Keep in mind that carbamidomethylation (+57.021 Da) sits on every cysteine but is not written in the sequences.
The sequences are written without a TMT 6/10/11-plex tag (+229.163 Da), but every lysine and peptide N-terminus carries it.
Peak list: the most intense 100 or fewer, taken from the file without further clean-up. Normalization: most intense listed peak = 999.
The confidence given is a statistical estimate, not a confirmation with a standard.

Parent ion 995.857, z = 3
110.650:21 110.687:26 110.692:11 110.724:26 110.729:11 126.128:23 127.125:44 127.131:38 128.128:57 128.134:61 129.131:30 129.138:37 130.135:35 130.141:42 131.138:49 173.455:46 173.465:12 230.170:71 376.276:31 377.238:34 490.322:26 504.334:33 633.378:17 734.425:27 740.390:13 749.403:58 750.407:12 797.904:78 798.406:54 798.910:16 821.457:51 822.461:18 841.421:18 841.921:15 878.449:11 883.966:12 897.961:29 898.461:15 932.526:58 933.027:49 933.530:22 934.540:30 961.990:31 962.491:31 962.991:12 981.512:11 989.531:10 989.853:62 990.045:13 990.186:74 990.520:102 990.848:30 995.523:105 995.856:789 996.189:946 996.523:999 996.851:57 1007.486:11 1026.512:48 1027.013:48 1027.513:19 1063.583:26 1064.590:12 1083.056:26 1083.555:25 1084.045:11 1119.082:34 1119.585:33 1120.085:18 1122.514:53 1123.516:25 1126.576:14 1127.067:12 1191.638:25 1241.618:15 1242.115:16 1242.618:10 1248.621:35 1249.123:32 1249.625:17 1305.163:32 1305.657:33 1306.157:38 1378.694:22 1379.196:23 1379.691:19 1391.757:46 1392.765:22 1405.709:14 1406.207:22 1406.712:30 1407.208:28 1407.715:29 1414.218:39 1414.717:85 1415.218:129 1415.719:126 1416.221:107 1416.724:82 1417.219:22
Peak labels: 376.276 [y(1)], 504.334 [y(2)], 633.378 [y(3)], 734.425 [y(4)], 821.457 [y(5)], 934.540 [y(6)], 1063.583 [y(7)], 1191.638 [y(8)], 1391.757 [y(10)], 932.526 [y(12)++], 1119.082 [y(15)++], 1248.621 [y(18)++], 1305.163 [y(19)++], 377.238 [b(1)], 490.322 [b(2)], 749.403 [b(5)], 878.449 [b(6)], 1007.486 [b(7)], 1122.514 [b(8)], 740.390 [b(9)++], 797.904 [b(10)++], 841.421 [b(11)++], 897.961 [b(12)++], 961.990 [b(13)++], 1026.512 [b(14)++], 1083.056 [b(15)++], 1126.576 [b(16)++], 1241.618 [b(18)++], 989.853 [p-H2O+++], 995.856 [p+++], 230.170 [whole tag], 126.128 [tag reporter], 127.125 [tag reporter], 127.131 [tag reporter], 128.128 [tag reporter], 128.134 [tag reporter], 129.131 [tag reporter], 129.138 [tag reporter], 130.135 [tag reporter], 130.141 [tag reporter], 131.138 [tag reporter], 750.407 [b(5) isotope], 798.406 [b(10)++ isotope], 798.910 [b(10)++ 2nd isotope], 822.461 [y(5) isotope], 841.921 [b(11)++ isotope], 898.461 [b(12)++ isotope], 933.027 [y(12)++ isotope], 933.530 [y(12)++ 2nd isotope], 962.491 [b(13)++ isotope], 962.991 [b(13)++ 2nd isotope], 990.186 [p-H2O+++ isotope], 990.520 [p-H2O+++ 2nd isotope], 990.848 [p-H2O+++ 3rd isotope], 996.189 [p+++ isotope], 996.523 [p+++ 2nd isotope], 996.851 [p+++ 3rd isotope], 1027.013 [b(14)++ isotope], 1027.513 [b(14)++ 2nd isotope], 1064.590 [y(7) isotope], 1083.555 [b(15)++ isotope], 1119.585 [y(15)++ isotope], 1120.085 [y(15)++ 2nd isotope], 1123.516 [b(8) isotope], 1242.115 [b(18)++ isotope], 1242.618 [b(18)++ 2nd isotope], 1249.123 [y(18)++ isotope], 1249.625 [y(18)++ 2nd isotope], 1305.657 [y(19)++ isotope], 1306.157 [y(19)++ 2nd isotope], 1392.765 [y(10) isotope]
First choice: FLGSDEEDKDSLQELSTEQK
Posterior probability: 0.99
Other contenders: none found
Chemical formula: C120[13C]12H212N27[15N]3O47 | Calculated mass: 2984.5435 Da | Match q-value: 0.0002 | Source protein: Nuclear pore complex protein Nup88 (NUP88, Q99567) | Residues: 427-446 | Protein's organism: Homo sapiens | Measured neutral mass: 2984.549 Da | Order not shown by the fragments: G3-D5

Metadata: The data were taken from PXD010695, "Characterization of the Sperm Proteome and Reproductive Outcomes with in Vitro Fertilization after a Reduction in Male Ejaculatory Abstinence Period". Organism(s): Homo sapiens. Experimental condition: material: sperm from semen; clinical group: normal. Digestion protease: trypsin. Acquisition details: instrument Orbitrap Fusion, fragmentation HCD.